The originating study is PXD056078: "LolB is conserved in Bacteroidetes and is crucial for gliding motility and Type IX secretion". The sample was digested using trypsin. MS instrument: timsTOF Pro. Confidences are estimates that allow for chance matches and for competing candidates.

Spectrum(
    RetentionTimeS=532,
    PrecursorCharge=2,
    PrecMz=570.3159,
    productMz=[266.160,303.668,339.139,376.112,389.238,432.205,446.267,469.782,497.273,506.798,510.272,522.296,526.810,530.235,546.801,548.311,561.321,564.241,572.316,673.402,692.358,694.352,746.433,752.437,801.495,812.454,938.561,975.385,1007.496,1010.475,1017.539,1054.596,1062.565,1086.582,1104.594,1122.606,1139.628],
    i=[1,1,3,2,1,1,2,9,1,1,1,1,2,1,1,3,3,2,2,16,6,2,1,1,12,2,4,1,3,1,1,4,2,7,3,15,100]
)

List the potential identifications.
1. SNHKNLGTIR	almost certain, 99%

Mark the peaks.
p at 1139.628, y6 at 673.402, y7 at 801.495, y8++ at 469.782, y8 at 938.561, p-H2O++ at 561.321, b3 at 339.139, b6 at 694.352, y4 at 446.267, y9++ at 526.810

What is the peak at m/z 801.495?
The peak at m/z 801.495 belongs to y7, i.e. the last 7 residues (KNLGTIR), charge 1+.

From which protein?
Ribonucleoside-diphosphate reductase (SAMN05444388_11141, A0A1M5T9S9), residues 414 to 423; it is shared, with other genes numbering 1.

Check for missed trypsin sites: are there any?
No cut occurred after K4, so the count is 1.

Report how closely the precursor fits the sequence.
The m/z calculates to 570.3176, so the error is -3.0 ppm.